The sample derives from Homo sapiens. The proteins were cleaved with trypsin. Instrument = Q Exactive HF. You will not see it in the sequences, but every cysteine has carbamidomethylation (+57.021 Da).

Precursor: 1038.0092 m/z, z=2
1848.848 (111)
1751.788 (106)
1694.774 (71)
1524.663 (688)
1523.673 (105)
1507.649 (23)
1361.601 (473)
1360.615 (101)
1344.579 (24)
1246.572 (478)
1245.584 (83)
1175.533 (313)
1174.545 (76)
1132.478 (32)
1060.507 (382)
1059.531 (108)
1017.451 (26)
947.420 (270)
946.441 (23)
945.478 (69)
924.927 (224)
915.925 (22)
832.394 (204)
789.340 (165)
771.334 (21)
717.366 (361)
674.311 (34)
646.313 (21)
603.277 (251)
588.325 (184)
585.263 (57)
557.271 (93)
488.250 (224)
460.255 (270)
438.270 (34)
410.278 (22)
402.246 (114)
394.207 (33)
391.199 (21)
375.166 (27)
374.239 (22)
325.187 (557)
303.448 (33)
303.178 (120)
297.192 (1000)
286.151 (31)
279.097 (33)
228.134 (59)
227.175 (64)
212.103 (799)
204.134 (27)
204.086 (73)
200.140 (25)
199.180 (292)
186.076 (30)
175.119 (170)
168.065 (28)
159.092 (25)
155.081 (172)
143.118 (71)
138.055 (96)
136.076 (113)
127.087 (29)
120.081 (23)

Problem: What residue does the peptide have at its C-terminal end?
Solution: Arginine, R.

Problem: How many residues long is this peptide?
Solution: 18 amino acid residues.

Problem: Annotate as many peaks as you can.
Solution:
127.09 internal PG-CO
136.08 imm. Y
155.08 internal PG
159.09 imm. W
175.12 y1
199.18 a2
200.14 internal VQ-CO
212.10 internal PGG
227.18 b2
228.13 internal VQ
279.10 internal YD
286.15 y2-NH3
303.18 y2
325.19 internal IPGG
391.20 internal GGIY
402.25 y3
410.28 a5
438.27 b5
488.25 internal PGGIY
588.33 y4
603.28 internal PGGIYD
717.37 y5
832.39 y6
915.93 y16-H2O^2
924.93 y16^2
947.42 y7
1060.51 y8
1175.53 y9
1246.57 y10
1344.58 y11-NH3
1361.60 y11
1507.65 y12-NH3
1524.66 y12
1694.77 y14
1751.79 y15
1848.85 y16

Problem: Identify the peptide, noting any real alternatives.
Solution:
- IIPGGIYDADLN(deam)DEWVQR (confidence 99%)